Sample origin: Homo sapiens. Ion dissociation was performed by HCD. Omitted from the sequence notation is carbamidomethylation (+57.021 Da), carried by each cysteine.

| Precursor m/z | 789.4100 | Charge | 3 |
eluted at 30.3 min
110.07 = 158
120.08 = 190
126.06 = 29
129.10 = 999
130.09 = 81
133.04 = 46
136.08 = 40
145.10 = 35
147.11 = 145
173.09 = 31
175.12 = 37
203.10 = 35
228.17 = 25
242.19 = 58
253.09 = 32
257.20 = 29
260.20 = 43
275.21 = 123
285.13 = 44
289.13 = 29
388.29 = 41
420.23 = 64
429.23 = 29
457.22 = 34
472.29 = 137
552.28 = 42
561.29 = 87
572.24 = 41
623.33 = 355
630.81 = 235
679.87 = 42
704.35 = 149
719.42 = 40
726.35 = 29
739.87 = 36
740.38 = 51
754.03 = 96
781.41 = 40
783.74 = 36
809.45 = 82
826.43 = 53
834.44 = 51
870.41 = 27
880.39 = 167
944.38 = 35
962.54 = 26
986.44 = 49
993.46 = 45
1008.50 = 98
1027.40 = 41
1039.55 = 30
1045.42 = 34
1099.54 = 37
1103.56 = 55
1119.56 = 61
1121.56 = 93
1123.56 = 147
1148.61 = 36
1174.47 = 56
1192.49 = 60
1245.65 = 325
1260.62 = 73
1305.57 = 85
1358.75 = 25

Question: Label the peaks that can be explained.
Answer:
y1 +K	147.11
y2 +L	260.20
y3 +C	420.23
y6 +SVI	719.42
y7 +D	834.44
y8 +K	962.54
y10 +GE	1148.61
y11 +P	1245.65
y11(2+)	623.33
y12(2+) +I	679.87
y18(2+)	1039.55
y19(2+) +C	1119.56
b2 +KC	289.13
b7	880.39
b9 +KI	1121.56
b9(2+)	561.29
y1-18	129.10
y1-17	130.09
y2-18	242.19
b9-18	1103.56
b9-18(2+)	552.28
p-17(3+)	783.74
immonium F	120.08
immonium C(cam)	133.04

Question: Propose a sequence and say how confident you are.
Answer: KCEESFVKIPGEKDSVICLK
How sure: confident

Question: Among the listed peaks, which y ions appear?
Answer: y1, y2, y3, y6, y7, y8, y10, y11, y12, y18 and y19.

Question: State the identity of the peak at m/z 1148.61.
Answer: That's y10 at m/z 1148.61, in other words the last 10 residues (GEKDSVICLK), charge 1+.